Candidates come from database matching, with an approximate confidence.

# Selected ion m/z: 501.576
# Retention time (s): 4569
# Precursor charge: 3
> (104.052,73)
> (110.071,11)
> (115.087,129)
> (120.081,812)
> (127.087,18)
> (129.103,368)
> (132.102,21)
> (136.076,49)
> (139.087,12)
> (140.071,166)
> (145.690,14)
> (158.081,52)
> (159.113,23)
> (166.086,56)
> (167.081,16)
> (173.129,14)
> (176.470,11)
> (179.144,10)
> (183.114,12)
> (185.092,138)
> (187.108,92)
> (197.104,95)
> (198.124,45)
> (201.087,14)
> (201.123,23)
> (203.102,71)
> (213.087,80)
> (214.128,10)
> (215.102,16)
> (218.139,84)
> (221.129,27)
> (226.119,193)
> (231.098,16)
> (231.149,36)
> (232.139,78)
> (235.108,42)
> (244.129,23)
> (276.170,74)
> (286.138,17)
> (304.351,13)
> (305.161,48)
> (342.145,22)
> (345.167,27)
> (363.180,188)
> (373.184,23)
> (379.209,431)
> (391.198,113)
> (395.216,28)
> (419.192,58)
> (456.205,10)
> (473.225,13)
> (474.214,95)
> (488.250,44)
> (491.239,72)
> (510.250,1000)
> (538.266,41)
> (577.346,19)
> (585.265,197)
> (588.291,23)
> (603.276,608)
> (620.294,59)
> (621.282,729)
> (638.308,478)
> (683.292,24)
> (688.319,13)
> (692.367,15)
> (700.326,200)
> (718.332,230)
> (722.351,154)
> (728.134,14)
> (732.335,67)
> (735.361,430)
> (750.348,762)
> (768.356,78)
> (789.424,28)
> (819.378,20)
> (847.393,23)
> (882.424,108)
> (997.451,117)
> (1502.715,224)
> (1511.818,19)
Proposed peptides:
1. ETFKDFPQMGRF (99%)
Modified residues: none
Theoretical neutral mass: 1501.7024 Da
Intensity explained: 70%
Cleavages seen: 8 of 11
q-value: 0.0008
Neutral mass: 1501.706 Da
Residues whose order the peaks leave open: E1-T2, F3-K4, G10-R11
Peak identities: 166.086 is y1, 379.209 is y3, 510.250 is y4, 638.308 is y5, 735.361 is y6, 882.424 is y7, 997.451 is y8, 231.098 is b2, 621.282 is b5, 768.356 is b6, 305.161 is y2-NH3, 718.332 is y6-NH3, 213.087 is b2-H2O, 488.250 is b4-H2O, 603.276 is b5-H2O, 750.348 is b6-H2O, 847.393 is b7-H2O, 203.102 is a2, 1502.715 is precursor, 198.124 is internal-PQ-CO, 214.128 is internal-GR, 226.119 is internal-PQ, 244.129 is internal-KD, 276.170 is internal-FK, 345.167 is internal-MGR, 373.184 is internal-FPQ, 391.198 is internal-FKD, 473.225 is internal-QMGR, 538.266 is internal-FKDF, 104.052 is Imm-M, 120.081 is Imm-F

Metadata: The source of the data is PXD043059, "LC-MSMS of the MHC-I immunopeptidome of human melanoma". Sampled organism(s): Homo sapiens. No protease step here; the peptides were measured undigested. For these measurements the instrument was orbitrap.